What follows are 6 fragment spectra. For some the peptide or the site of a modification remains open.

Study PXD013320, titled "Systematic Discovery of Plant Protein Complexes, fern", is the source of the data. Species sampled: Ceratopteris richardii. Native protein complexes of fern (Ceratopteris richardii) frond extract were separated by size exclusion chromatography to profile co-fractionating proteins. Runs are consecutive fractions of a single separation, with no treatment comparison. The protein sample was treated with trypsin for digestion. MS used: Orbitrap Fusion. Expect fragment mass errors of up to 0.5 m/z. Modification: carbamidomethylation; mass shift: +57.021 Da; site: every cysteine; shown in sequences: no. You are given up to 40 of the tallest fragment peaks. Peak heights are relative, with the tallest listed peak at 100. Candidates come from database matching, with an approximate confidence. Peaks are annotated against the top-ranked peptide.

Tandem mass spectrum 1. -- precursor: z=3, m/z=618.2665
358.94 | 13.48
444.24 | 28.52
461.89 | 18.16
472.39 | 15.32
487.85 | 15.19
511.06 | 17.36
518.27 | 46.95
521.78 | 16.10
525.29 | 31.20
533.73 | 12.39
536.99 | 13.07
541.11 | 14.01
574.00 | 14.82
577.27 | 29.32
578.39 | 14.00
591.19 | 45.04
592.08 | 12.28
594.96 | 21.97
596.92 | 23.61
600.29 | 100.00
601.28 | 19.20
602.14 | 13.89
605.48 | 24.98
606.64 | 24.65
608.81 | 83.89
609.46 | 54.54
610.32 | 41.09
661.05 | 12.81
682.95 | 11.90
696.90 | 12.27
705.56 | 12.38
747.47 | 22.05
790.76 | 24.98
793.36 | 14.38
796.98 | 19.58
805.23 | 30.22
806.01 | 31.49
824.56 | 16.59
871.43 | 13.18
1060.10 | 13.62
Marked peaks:
y4	444.24
y5	591.19
y8++	461.89
y14++	805.23
b3	358.94
b12++	705.56
b14++	790.76
y5 13C	592.08
Peptide candidates:
#1 DQDVDKDDDESM[+15.9949]AVVR, probability 90%
Error: -0.9 ppm
From protein: HECT-type E3 ubiquitin transferase (KP509_29G011900, A0A8T2R5R0)
Neutral mass: 1851.778 Da
Order not shown by the fragments: D1-Q2, V4-D8, D9-S11, A13-V14, V15-R16

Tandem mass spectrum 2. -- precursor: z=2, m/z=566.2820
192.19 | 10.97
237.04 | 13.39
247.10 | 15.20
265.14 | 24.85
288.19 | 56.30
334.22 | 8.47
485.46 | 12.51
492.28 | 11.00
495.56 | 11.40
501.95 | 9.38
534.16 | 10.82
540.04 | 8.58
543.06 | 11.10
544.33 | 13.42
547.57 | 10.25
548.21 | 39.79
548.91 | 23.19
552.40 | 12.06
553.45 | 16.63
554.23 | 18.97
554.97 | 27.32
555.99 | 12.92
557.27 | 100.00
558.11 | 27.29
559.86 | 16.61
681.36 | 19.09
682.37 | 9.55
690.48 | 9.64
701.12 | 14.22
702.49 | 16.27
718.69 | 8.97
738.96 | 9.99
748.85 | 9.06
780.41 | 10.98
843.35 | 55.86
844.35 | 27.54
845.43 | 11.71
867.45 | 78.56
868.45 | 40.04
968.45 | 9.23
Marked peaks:
y4	552.40
y5	681.36
y6	780.41
y7	867.45
y8	968.45
b2	265.14
b2-H2O	247.10
b3-H2O	334.22
a2	237.04
precursor-H2O++	557.27
y5 13C	682.37
y7 13C	868.45
Peptide candidates:
#1 YTSVEEYLK, probability 99%
Error: -0.1 ppm
From protein: NmrA-like domain-containing protein (KP509_07G010600, A0A8T2UBW9)
Neutral mass: 1130.549 Da
Order not shown by the fragments: E6-K9

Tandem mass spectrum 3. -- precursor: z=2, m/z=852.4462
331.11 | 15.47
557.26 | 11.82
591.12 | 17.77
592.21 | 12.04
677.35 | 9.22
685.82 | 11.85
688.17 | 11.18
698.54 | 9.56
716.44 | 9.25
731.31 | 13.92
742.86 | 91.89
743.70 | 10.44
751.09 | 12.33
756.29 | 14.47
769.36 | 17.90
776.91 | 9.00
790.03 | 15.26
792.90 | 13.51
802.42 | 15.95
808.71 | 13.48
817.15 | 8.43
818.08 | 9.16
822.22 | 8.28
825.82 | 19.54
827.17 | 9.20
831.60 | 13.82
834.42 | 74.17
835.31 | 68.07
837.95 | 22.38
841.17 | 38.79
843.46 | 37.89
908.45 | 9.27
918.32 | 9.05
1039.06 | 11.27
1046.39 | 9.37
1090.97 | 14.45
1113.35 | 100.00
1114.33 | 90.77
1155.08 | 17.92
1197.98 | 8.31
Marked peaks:
y6	716.44
y10	1113.35
y10++	557.26
y13++	685.82
b5	591.12
b6	688.17
precursor-H2O++	843.46
Peptide candidates:
#1 WFSGLPATQSNVQLR, probability 90%
Error: -0.7 ppm
From protein: AB hydrolase-1 domain-containing protein (KP509_09G043100, A0A8T2U6Y3)
Neutral mass: 1702.878 Da
Order not shown by the fragments: W1-F2, S3-L5, A7-Q9, S10-R15

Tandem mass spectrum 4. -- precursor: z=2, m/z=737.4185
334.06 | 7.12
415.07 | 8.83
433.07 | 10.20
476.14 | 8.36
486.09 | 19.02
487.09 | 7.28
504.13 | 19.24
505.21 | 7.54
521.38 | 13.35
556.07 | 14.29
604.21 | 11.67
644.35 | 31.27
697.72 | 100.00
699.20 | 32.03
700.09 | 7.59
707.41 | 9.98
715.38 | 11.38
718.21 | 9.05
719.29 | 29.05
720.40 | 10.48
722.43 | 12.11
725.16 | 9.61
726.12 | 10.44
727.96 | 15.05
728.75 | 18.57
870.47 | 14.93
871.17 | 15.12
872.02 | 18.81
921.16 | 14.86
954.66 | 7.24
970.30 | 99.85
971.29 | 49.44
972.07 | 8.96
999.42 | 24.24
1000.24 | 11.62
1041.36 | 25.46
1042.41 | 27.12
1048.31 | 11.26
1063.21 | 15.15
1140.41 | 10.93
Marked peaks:
y6	644.35
y7	715.38
y10	970.30
y11	1041.36
y11++	521.38
y12	1140.41
b3	334.06
b4	433.07
b5	504.13
b4-H2O	415.07
b5-H2O	486.09
a5	476.14
b5-H2O 13C	487.09
b5 13C	505.21
y10 13C	971.29
Peptide candidates:
#1 SVFVAPSAALIGDVK, probability 90%
Error: -1.0 ppm
From protein: Uncharacterized protein (KP509_12G064300, A0A8T2TPB2)
Neutral mass: 1472.822 Da
Order not shown by the fragments: S1-F3, P6-A8, L10-K15

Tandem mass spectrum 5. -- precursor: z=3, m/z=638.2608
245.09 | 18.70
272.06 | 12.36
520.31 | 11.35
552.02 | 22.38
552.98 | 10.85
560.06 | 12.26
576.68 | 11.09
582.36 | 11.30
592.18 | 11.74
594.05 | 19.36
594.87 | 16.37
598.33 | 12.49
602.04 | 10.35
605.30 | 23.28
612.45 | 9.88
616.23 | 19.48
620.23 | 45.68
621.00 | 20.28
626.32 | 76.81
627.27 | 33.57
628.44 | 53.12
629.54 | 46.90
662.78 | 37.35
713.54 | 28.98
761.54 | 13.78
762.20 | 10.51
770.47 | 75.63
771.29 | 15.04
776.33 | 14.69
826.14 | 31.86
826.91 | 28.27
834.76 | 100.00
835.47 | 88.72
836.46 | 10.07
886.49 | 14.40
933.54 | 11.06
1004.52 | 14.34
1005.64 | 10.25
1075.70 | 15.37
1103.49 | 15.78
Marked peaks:
y8++	520.31
y9++	576.68
y10++	605.30
y11++	662.78
y12++	713.54
y13++	770.47
y14++	834.76
b2	245.09
b11++	626.32
y13-H2O++ or b7	761.54
Peptide candidates:
#1 DEENTDGLDDFDDKER, probability 90%
Error: -0.0 ppm
From protein: non-specific serine/threonine protein kinase (KP509_24G066200, A0A8T2RY73)
Neutral mass: 1911.761 Da
Order not shown by the fragments: D1-E2, D9-F11, D12-R16

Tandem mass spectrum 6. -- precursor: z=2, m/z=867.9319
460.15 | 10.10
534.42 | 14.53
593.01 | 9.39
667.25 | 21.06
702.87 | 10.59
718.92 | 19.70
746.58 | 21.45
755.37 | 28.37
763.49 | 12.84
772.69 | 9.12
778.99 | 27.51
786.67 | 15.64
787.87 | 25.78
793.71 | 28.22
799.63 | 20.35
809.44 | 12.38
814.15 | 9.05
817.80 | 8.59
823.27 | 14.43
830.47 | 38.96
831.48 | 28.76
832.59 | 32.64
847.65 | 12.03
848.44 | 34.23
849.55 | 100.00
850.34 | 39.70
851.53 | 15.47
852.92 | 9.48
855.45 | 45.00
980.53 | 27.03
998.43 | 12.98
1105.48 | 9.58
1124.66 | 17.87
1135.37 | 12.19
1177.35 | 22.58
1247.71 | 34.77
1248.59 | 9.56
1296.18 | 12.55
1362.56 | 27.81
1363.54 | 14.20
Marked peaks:
y8	980.53
y11	1247.71
y12	1362.56
b8	755.37
a5 or y4-H2O	460.15
y11 13C	1248.59
y12 13C	1363.54
Peptide candidates:
#1 SGDIDPAVFEILESSR, probability 60%
#2 RLREAEYSSFFSSR, probability 10%
Neutral mass: 1733.849 Da